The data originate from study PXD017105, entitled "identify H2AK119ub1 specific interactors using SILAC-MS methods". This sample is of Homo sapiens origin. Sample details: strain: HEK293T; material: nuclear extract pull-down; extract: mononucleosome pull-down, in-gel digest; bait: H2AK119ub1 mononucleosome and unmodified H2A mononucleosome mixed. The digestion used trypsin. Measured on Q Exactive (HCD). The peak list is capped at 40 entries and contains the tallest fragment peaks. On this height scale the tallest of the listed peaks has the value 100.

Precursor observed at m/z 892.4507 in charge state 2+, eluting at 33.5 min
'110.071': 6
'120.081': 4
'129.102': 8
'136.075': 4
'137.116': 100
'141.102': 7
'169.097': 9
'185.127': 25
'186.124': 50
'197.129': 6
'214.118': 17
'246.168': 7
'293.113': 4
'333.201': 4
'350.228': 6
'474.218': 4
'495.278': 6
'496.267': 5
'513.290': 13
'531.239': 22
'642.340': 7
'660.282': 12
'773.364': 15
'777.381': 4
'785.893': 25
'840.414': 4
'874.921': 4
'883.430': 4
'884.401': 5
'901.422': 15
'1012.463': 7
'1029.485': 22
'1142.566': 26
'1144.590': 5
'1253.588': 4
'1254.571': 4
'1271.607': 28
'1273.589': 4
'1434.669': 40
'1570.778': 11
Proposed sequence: NVK(+8.01)YELQQLEGSSDR(+10.01) [0.99]
Modifications: a heavy SILAC label on K3 and a heavy SILAC label on R15; Molecular formula: C62[13C]12H120N16[15N]6O28; Calculated mass: 1782.8867 Da; Mass error: +0.1 ppm; Bond coverage: 11 of 14; From protein: DNA repair protein RAD50 (RAD50, Q92878); Location: 459-473; Observed mass: 1782.887 Da; Order not fixed by the main ion series: N1-V2, S12-D14
Peak annotations: 136.075 (Imm-Y), 185.127 (y1+), 186.124 (a2+), 214.118 (b2+), 293.113 (internal-YE), 333.201 (b3-NH3+), 350.228 (b3+), 474.218 (y4+), 495.278 (b4-H2O+), 496.267 (b4-NH3+), 513.290 (b4+), 531.239 (y5+), 660.282 (y6+), 773.364 (y7+), 777.381 (y13-NH3++), 785.893 (y13++), 884.401 (y8-NH3+), 901.422 (y8+), 1012.463 (y9-NH3+), 1029.485 (y9+), 1142.566 (y10+), 1253.588 (y11-H2O+), 1254.571 (y11-NH3+), 1271.607 (y11+), 1434.669 (y12+), 1570.778 (y13+)